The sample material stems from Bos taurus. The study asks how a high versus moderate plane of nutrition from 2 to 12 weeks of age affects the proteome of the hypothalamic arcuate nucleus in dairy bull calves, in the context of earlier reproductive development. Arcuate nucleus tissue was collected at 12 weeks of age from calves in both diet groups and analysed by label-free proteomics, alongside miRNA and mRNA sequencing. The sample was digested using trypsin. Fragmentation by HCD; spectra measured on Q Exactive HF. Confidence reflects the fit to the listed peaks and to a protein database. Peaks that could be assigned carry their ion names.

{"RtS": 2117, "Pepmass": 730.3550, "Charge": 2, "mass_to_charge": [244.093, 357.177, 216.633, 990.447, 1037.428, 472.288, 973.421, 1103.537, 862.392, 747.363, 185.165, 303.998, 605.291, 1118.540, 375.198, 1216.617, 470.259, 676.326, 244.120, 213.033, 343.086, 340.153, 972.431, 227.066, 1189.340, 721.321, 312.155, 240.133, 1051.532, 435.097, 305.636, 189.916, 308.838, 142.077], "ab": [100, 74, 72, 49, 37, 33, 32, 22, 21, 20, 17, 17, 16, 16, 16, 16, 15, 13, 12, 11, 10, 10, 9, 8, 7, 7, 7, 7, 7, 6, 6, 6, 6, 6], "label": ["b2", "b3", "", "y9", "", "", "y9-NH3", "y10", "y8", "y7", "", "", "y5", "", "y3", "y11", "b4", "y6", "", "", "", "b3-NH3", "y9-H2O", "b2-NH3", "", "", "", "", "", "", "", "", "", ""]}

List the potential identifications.
  DQLIQDAATENNK (99%)

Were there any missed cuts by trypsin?
No site was missed.

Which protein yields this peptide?
Golgin B1 (GOLGB1, A0AAA9SMB5), residues 2505 to 2517.

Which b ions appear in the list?
b2, b3 and b4.